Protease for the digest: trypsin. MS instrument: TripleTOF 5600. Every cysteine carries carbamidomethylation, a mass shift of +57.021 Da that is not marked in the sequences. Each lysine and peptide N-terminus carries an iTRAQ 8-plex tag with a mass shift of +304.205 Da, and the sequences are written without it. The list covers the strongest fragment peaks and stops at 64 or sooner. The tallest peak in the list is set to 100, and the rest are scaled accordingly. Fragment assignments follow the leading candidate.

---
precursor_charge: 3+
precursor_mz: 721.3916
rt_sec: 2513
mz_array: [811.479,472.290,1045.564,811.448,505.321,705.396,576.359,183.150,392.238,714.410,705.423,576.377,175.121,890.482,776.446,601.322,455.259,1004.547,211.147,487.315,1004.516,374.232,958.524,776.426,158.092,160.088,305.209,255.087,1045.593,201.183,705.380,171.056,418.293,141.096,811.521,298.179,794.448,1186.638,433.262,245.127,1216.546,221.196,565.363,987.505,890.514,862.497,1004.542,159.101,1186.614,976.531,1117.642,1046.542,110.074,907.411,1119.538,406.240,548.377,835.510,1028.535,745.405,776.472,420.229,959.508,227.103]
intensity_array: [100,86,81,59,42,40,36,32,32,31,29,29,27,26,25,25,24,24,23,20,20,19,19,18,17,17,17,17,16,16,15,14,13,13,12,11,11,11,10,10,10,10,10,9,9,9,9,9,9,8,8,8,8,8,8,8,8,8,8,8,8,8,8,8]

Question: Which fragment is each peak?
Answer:
175.121: y1+ +R
472.290: y4+ +PLS
601.322: y5+ +E
714.410: y6+ +L
811.479: y7+ +P
406.240: y7++
958.524: y8+ +F
1045.564: y9+ +S
392.238: b1+ +S
505.321: b2+ +L
576.359: b3+ +A
705.396: b4+ +E
776.446: b5+ +A
890.482: b6+ +N
1004.542: b7+ +N
158.092: y1-NH3+
245.127: y2-NH3+
455.259: y4-NH3+
794.448: y7-NH3+
1028.535: y9-NH3+
487.315: b2-H2O+
987.505: b7-NH3+
1186.638: b9-H2O+
548.377: a3+
976.531: a7+
227.103: int EP
305.209: tag ion

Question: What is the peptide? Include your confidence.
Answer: SLAEANNLSFPLEPLSR - 0.99

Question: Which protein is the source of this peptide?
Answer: Cyclin-Y (Ccny, Q8BGU5), residues 280 to 296.

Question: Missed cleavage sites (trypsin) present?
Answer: None present.

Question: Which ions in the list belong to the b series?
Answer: b1, b2, b3, b4, b5, b6 and b7.

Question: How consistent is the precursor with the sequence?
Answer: The expected m/z is 721.3968, making the error -7.2 ppm.